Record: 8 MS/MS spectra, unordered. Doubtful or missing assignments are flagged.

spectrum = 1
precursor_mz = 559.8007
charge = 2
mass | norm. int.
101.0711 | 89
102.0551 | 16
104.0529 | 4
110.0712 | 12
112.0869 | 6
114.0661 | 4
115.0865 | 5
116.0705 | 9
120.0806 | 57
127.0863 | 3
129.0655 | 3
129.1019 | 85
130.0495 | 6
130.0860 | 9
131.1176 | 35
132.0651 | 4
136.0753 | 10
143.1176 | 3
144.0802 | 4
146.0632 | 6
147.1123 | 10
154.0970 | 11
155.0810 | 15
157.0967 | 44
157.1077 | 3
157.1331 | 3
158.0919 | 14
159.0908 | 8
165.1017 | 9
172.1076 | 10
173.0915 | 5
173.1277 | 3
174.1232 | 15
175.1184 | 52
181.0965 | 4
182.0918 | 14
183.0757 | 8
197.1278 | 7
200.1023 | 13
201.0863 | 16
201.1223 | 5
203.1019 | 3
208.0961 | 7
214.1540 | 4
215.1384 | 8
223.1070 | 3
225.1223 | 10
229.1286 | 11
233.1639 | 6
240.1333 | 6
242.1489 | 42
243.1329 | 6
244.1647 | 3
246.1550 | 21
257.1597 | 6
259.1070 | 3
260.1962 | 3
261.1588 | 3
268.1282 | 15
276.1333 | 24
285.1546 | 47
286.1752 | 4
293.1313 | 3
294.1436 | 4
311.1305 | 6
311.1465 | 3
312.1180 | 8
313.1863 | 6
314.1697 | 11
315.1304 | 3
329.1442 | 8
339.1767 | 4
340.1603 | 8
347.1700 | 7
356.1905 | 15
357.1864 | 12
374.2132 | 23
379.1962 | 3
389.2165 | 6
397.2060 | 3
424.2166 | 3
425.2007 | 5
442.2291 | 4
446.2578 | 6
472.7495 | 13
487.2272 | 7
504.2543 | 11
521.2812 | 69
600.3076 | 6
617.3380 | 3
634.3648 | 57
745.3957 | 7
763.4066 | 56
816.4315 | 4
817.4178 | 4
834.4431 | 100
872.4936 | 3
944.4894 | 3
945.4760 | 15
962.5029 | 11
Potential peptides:
* [Carbamyl]-LQAEIFQAR (probable, 85%)
Elemental formula: C49H79N15O15
Ions assigned:
Imm-Q 101.0711
Imm-E 102.0551
Imm-R-NH3 112.0869
Imm-F 120.0806
a(1) 129.1019
b(1) 157.0967
y(1)-H2O 157.1077
y(1)-NH3 158.0919
internal QA-CO 172.1076
internal AE-CO 173.0915
y(1) 175.1184
internal AE-H2O 183.0757
internal QA 200.1023
internal AE 201.0863
internal EI-CO 215.1384
internal EI-H2O 225.1223
y(2)-NH3 229.1286
internal IF-CO 233.1639
internal EI 243.1329
y(2) 246.1550
a(2) 257.1597
internal IF 261.1588
b(2)-NH3 268.1282
internal FQ 276.1333
b(2) 285.1546
internal AEI 314.1697
internal QAE 329.1442
internal FQA 347.1700
b(3) 356.1905
y(3)-NH3 357.1864
y(3) 374.2132
internal IFQ 389.2165
internal QAEI 442.2291
y(8)-H2O²⁺ 472.7495
y(4)-NH3 504.2543
y(4) 521.2812
y(5)-NH3 617.3380
y(5) 634.3648
y(6) 763.4066
y(7)-H2O 816.4315
y(7)-NH3 817.4178
y(7) 834.4431
y(8)-NH3 945.4760
y(8) 962.5029

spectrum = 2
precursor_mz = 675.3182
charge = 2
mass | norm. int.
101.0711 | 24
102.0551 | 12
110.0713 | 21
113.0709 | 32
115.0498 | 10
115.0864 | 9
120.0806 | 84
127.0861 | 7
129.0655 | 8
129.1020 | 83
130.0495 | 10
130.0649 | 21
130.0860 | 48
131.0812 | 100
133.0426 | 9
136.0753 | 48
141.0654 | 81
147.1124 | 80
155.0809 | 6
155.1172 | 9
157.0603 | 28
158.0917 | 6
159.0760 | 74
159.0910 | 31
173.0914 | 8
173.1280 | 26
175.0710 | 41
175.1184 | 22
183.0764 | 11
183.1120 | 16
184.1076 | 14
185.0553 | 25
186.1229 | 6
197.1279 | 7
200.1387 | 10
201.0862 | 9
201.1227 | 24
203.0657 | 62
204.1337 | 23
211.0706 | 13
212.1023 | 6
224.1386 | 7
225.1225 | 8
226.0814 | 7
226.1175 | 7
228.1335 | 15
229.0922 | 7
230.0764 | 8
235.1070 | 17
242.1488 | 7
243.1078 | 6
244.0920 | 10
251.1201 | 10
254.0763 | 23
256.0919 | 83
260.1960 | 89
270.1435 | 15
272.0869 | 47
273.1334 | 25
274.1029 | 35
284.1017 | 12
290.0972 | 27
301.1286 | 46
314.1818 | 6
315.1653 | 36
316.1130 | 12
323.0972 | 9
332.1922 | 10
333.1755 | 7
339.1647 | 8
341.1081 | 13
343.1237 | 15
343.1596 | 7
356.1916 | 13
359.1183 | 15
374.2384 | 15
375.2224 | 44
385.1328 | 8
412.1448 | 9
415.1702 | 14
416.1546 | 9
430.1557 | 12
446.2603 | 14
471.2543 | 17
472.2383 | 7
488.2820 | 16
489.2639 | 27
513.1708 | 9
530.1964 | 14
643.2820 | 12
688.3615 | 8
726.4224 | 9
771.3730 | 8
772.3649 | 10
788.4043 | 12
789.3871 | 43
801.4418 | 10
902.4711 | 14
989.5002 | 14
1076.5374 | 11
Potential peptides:
* ASDSSINWNN[Deamidated]LK (uncertain, 50%)
* ASDSSINWN[Deamidated]NLK (outside chance, 35%)
* ASDSSIN[Deamidated]WNNLK (outside chance, 10%)
Positional isomers that this scan does not fully resolve.
Ions assigned, taking the likeliest candidate:
y(1)-H2O 129.1020
y(1)-NH3 130.0860
a(2) 131.0812
b(2)-H2O 141.0654
y(1) 147.1124
b(2) 159.0760
Imm-W 159.0910
b(3)-H2O 256.0919
y(2) 260.1960
internal SDS-H2O 272.0869
b(3) 274.1029
internal SDS 290.0972
internal SIN 315.1653
b(4)-H2O 343.1237
internal NN[Deamidated]L 343.1596
y(3) 375.2224
internal NWN 415.1702
internal WNN[Deamidated] 416.1546
b(5)-H2O 430.1557
y(4)-H2O 471.2543
y(4)-NH3 472.2383
y(4) 489.2639
internal NWNN[Deamidated] 530.1964
y(6)-NH3 772.3649
y(6) 789.3871
y(7) 902.4711
y(8) 989.5002
y(9) 1076.5374

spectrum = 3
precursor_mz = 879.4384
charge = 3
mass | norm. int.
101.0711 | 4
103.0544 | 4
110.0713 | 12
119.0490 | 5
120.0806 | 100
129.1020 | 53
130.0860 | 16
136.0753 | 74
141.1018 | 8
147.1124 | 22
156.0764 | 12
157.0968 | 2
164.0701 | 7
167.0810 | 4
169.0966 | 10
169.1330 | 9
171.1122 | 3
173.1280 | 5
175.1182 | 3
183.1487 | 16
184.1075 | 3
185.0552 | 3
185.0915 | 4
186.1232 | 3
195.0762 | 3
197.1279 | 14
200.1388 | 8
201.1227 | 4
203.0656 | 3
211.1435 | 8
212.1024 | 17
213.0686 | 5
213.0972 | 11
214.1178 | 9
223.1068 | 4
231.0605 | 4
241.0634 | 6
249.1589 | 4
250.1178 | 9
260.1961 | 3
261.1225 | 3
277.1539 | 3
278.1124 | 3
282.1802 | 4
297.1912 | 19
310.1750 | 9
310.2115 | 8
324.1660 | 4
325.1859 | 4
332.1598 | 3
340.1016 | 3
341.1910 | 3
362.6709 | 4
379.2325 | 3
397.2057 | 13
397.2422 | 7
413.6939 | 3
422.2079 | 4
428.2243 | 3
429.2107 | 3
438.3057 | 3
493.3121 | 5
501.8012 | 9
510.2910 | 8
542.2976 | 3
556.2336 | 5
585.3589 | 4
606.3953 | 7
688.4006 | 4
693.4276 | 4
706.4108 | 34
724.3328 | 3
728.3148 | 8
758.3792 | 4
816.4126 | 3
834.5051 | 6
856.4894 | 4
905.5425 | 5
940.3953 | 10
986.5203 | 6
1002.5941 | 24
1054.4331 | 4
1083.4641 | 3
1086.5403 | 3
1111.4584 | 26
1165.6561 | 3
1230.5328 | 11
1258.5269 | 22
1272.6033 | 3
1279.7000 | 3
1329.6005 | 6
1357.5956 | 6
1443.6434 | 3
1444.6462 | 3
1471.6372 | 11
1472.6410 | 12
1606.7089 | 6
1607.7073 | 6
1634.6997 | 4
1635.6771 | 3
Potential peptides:
* C[Pyro-carbamidomethyl]PFPSRPDNGFVNYPAKPVLSYK (favoured, 75%)
Ions assigned:
Imm-F 120.0806
y(1)-H2O 129.1020
y(1)-NH3 130.0860
Imm-Y 136.0753
internal PA-CO 141.1018
y(1) 147.1124
internal PS-CO 157.0968
internal PS-H2O 167.0810
internal PA 169.0966
internal PV-CO 169.1330
internal LS-CO 173.1280
internal PS 185.0915
internal VN-CO 186.1232
internal PV 197.1279
internal AK 200.1388
internal LS 201.1227
a(2) 213.0686
internal VN 214.1178
b(2) 241.0634
internal NY-CO 250.1178
internal YP 261.1225
internal NY 278.1124
internal PAK 297.1912
y(2) 310.1750
internal PVL 310.2115
internal FPS 332.1598
internal PSR 341.1910
y(3) 397.2057
internal PVLS 397.2422
internal PFPS 429.2107
internal KPVL 438.3057
internal PAKPV 493.3121
y(9)²⁺ 501.8012
y(4) 510.2910
b(10)²⁺ 556.2336
internal PAKPVL 606.3953
y(6)-H2O 688.4006
y(6) 706.4108
b(6) 728.3148
y(7) 834.5051
y(8) 905.5425
b(8) 940.3953
y(9) 1002.5941
b(9) 1054.4331
a(10) 1083.4641
b(10) 1111.4584
y(10) 1165.6561
a(11) 1230.5328
b(11) 1258.5269
y(11) 1279.7000
a(12) 1329.6005
b(12) 1357.5956
a(13) 1443.6434
a(13)+i 1444.6462
b(13) 1471.6372
b(13)+i 1472.6410
a(14) 1606.7089
a(14)+i 1607.7073
b(14) 1634.6997

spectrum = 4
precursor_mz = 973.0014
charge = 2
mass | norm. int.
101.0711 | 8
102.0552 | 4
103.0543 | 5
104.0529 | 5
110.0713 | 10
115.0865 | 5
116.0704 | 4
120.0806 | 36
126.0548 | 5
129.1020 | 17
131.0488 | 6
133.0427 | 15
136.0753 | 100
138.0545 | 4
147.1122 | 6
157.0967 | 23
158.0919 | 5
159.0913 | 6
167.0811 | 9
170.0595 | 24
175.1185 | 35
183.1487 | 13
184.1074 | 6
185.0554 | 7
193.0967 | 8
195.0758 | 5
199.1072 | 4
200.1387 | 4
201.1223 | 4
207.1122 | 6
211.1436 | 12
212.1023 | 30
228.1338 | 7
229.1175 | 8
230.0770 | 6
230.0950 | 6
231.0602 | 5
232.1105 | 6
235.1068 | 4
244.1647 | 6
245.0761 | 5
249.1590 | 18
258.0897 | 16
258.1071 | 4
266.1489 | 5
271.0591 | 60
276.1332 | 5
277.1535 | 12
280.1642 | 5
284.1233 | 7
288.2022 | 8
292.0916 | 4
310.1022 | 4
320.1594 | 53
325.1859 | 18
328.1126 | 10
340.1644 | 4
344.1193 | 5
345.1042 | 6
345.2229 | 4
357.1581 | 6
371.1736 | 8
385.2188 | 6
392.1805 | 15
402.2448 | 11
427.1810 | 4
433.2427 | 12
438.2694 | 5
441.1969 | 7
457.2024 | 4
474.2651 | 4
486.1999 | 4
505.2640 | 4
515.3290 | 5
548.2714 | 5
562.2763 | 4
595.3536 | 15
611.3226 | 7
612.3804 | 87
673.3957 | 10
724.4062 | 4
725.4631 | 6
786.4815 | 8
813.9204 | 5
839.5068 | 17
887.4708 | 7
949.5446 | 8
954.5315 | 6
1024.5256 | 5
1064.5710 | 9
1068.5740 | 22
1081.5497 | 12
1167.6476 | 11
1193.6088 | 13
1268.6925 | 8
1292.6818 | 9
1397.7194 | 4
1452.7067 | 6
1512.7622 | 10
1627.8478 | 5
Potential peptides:
* [Carbamyl]-LYIDETVNDNIPLNLR (probable, 90%)
Elemental formula: C85H137N23O29
Ions assigned:
Imm-E 102.0552
a(1) 129.1020
Imm-Y 136.0753
b(1) 157.0967
y(1)-NH3 158.0919
y(1) 175.1185
internal IP-CO 183.1487
internal NI-CO 200.1387
internal TV 201.1223
internal IP 211.1436
internal NI 228.1338
internal ID 229.1175
internal ND 230.0770
internal DE 245.0761
internal YI-CO 249.1590
internal YI 277.1535
y(2) 288.2022
b(2) 320.1594
internal NIP 325.1859
internal NDN 344.1193
y(3)-NH3 385.2188
internal YID 392.1805
y(3) 402.2448
b(3) 433.2427
internal NIPL 438.2694
internal NDNI 457.2024
y(4) 515.3290
b(4) 548.2714
y(5)-NH3 595.3536
y(5) 612.3804
y(6) 725.4631
y(7) 839.5068
y(8) 954.5315
y(9) 1068.5740
y(10) 1167.6476
y(11) 1268.6925
y(13) 1512.7622

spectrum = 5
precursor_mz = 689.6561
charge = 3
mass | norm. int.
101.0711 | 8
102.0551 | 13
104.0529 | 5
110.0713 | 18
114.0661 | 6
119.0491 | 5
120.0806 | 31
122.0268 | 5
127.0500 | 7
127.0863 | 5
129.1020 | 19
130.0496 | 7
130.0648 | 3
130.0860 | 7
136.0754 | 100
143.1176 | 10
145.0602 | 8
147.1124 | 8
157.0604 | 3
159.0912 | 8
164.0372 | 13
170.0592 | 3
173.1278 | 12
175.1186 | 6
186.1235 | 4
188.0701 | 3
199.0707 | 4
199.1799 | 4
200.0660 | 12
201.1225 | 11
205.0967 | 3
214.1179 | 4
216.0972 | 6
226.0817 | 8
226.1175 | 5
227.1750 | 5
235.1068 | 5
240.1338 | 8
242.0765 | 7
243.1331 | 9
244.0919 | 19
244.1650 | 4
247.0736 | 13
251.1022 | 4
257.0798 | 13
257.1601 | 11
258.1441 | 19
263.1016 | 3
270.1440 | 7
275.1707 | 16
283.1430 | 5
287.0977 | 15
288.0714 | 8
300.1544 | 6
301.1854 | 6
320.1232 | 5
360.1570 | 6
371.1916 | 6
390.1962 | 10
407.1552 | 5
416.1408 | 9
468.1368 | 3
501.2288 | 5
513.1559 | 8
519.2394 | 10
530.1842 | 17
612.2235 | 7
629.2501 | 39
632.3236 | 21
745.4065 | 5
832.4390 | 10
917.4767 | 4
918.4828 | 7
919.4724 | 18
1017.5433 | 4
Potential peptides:
* [Carbamidomethyl]-DNENVINEYSSILEDQK (favoured, 70%)
Ions assigned:
Imm-Q 101.0711
Imm-E 102.0551
y(1)-H2O 129.1020
y(1)-NH3 130.0860
Imm-Y 136.0754
a(1) 145.0602
y(1) 147.1124
internal SI-CO 173.1278
internal NV-CO 186.1235
internal IL-CO 199.1799
internal SI 201.1225
internal NV 214.1179
internal NE-CO 216.0972
internal NE-H2O 226.0817
internal IL 227.1750
internal LE 243.1331
internal NE 244.0919
internal YS 251.1022
y(2)-H2O 257.1601
y(2)-NH3 258.1441
y(2) 275.1707
b(2) 287.0977
y(3) 390.1962
internal NEY 407.1552
b(3) 416.1408
y(4)-H2O 501.2288
b(4)-NH3 513.1559
y(4) 519.2394
b(4) 530.1842
b(5)-NH3 612.2235
b(5) 629.2501
y(5) 632.3236
y(6) 745.4065
y(7) 832.4390
y(8) 919.4724

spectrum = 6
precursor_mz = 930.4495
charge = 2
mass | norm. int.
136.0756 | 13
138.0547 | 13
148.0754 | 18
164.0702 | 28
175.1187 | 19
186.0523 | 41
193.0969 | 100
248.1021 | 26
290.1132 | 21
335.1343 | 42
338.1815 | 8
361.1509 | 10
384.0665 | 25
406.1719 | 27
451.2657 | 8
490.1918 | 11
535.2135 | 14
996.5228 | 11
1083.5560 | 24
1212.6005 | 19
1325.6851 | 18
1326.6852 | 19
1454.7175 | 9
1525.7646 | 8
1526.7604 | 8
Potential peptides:
* [Carbamidomethyl]-YNAELESGNQFVLYR (favoured, 70%)
Ions assigned:
Imm-Y 136.0756
y(1) 175.1187
a(1) 193.0969
b(2) 335.1343
y(2) 338.1815
b(3) 406.1719
y(3) 451.2657
b(4) 535.2135
y(8) 996.5228
y(9) 1083.5560
y(10) 1212.6005
y(11) 1325.6851
y(11)+i 1326.6852
y(12) 1454.7175
y(13) 1525.7646
y(13)+i 1526.7604

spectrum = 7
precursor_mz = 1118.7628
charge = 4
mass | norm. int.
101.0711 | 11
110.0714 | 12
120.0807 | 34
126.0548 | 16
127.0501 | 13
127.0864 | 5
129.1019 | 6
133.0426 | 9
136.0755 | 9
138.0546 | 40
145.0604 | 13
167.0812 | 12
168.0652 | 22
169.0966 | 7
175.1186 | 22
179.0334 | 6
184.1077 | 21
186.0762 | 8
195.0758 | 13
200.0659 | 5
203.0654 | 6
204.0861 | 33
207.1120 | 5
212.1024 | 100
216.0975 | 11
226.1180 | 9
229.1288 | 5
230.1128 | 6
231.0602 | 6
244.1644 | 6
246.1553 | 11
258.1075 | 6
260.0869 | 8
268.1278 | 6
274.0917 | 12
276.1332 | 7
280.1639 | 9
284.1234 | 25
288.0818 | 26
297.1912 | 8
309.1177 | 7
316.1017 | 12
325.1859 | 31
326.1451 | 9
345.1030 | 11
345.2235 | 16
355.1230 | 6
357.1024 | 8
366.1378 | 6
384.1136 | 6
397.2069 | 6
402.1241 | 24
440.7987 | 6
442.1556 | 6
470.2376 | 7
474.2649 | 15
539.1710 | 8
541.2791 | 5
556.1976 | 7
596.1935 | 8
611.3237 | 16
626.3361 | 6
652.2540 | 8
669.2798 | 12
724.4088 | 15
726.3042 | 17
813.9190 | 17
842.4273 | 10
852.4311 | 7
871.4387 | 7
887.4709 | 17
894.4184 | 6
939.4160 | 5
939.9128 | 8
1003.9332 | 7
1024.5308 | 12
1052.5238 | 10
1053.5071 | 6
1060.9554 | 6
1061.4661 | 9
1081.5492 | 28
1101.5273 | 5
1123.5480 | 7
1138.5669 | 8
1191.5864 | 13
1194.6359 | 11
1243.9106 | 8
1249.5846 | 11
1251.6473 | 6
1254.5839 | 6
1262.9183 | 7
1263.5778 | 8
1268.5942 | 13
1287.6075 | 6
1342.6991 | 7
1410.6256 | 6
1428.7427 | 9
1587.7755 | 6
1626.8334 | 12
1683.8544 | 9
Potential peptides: no peptide assigned

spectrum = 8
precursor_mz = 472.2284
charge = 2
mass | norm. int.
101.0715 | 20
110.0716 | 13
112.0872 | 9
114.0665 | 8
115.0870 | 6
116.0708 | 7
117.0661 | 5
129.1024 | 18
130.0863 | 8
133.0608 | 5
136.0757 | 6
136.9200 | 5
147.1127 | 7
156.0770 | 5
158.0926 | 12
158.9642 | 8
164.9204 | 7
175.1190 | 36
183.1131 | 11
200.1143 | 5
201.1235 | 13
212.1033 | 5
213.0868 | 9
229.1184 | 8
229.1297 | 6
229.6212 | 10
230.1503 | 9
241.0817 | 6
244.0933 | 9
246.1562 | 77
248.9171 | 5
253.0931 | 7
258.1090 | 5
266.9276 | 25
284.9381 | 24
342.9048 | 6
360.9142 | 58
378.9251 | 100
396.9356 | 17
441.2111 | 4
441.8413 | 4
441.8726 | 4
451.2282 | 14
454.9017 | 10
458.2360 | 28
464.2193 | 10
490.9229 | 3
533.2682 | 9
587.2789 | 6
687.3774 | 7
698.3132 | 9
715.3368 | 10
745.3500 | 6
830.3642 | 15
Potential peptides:
* LDQEPDAR (secure, 99%)
Elemental formula: C38H62N12O16
Ions assigned:
Imm-Q 101.0715
Imm-R-NH3 112.0872
y(1)-NH3 158.0926
y(1) 175.1190
a(2) 201.1235
b(2) 229.1184
y(2)-NH3 229.1297
y(4)²⁺ 229.6212
y(2) 246.1562
y(4)-NH3 441.2111
y(4) 458.2360
y(5) 587.2789
y(6)-NH3 698.3132
y(6) 715.3368
y(7) 830.3642

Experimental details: Source species: Rattus norvegicus. Proteolysis was carried out with trypsin.